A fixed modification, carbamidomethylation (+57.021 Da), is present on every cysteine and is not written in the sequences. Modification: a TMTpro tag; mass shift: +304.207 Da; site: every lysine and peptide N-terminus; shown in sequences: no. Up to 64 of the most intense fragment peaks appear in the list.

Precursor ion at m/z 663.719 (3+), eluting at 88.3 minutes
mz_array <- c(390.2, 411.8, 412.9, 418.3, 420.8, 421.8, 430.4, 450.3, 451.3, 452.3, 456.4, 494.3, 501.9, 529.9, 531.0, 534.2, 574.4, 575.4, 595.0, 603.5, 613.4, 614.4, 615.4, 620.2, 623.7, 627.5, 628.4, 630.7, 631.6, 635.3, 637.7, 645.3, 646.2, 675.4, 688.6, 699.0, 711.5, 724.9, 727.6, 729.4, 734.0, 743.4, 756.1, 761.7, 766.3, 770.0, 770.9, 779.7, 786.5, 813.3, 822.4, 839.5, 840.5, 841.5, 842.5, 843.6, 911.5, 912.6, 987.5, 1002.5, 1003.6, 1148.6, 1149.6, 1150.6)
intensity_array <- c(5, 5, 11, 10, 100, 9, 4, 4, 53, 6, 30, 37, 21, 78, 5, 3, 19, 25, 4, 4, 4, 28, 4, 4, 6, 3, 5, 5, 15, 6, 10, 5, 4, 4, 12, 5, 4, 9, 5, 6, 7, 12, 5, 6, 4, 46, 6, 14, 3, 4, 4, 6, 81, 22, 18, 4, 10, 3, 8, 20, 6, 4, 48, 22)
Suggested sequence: IPLTICFPEYK
Chance of being right: 0.99
PTMs: only the fixed ones | Monoisotopic mass: 1988.1302 Da | Share of listed intensity explained: 65% | Backbone bonds with an ion: 9 of 10 | Protein match: Guanine nucleotide-binding protein G(z) subunit alpha (GNAZ, P19086) | Residues: 282-292 | Measured neutral mass: 1988.135 Da
Ion assignments: {"y1": 451.3, "y2": 614.4, "y3": 743.4, "y4": 840.5, "y4^2": 420.8, "y5": 987.5, "y5^2": 494.3, "y6^2": 574.4, "y10^2": 786.5, "b1": 418.3, "b3": 628.4, "b4": 729.4, "b6": 1002.5, "b6^2": 501.9, "b7": 1149.6, "b7^2": 575.4, "b9^2": 688.6, "b10^2": 770.0, "b4-H2O": 711.5, "b5-H2O^2": 412.9, "y1 isotope": 452.3, "y2 isotope": 615.4, "y4 isotope": 841.5, "b6 isotope": 1003.6, "b7 isotope": 1150.6}

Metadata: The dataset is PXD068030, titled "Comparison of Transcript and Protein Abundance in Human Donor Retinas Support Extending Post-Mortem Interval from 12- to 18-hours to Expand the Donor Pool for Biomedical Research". The sample was sourced from Homo sapiens. Proteins were subjected to digestion with trypsin. Fragmentation was carried out by CID, with Orbitrap Eclipse as the instrument. Fragment m/z values are accurate only to about 0.5.